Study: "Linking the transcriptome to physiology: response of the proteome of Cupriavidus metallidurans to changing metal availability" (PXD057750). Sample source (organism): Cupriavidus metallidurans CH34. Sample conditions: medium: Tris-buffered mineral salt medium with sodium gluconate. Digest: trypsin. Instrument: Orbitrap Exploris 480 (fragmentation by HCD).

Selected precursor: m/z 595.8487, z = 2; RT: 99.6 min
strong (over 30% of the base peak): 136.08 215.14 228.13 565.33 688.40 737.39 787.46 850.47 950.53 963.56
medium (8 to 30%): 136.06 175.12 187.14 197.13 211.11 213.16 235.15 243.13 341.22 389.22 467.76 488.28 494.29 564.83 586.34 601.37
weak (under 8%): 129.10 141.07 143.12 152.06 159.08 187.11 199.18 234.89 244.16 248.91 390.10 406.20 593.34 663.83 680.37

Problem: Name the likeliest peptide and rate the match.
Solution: VQLLGSGTIFR
Estimated probability: 99%

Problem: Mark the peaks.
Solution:
y1 175.12
b2-NH3 211.11
b2 228.13
b3 341.22
b5-NH3 494.29
y5 593.34
y6 680.37
y7 737.39
y8 850.47
y9 963.56
Looks chimeric with: ELYVSLVVDR (2+), giving b2 243.13, b3 406.20, y4 488.28, y5 601.37, y6 688.40, y7 787.46, y8 950.53